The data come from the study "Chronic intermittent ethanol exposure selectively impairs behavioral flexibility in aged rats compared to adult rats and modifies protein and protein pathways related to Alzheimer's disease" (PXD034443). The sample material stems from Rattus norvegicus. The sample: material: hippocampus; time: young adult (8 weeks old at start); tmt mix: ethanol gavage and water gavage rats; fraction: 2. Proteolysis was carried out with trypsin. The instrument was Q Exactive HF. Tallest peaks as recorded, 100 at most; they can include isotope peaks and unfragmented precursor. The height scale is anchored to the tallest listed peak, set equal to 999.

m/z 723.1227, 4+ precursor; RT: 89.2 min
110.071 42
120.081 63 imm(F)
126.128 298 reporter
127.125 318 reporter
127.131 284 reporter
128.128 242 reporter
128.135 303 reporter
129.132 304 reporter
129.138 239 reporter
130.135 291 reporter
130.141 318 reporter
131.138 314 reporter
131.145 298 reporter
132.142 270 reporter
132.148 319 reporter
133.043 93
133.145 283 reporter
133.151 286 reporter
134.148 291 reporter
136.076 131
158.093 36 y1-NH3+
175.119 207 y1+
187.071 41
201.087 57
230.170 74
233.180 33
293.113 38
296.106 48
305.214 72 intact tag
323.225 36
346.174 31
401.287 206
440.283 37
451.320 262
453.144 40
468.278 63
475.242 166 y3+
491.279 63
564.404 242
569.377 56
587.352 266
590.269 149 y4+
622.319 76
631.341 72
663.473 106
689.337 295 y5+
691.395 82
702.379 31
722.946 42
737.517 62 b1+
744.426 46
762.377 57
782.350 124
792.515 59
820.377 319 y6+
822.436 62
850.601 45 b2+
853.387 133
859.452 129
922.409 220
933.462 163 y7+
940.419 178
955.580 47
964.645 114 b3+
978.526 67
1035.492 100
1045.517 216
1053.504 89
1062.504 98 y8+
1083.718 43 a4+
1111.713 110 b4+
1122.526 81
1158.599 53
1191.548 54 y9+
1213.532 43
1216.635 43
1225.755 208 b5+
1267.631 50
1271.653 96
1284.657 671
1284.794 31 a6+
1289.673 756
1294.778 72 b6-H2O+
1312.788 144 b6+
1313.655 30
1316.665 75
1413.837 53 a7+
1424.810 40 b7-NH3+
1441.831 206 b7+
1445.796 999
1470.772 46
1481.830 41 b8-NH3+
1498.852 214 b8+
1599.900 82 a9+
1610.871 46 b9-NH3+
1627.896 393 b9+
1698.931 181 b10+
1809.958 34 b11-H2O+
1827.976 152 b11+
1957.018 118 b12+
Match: (tmtpro)-K(tmtpro)LNFNSEGEAEELMVDNWR (confidence 99%)
Mods: a TMTpro tag on the N-terminus and a TMTpro tag on K1
Calculated monoisotopic mass: 2888.4624 Da
Precursor error: -0.2 ppm
Intensity explained: 56%
Bond coverage: 17 of 18
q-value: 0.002
Organism: Rattus norvegicus
Measured neutral mass: 2888.462 Da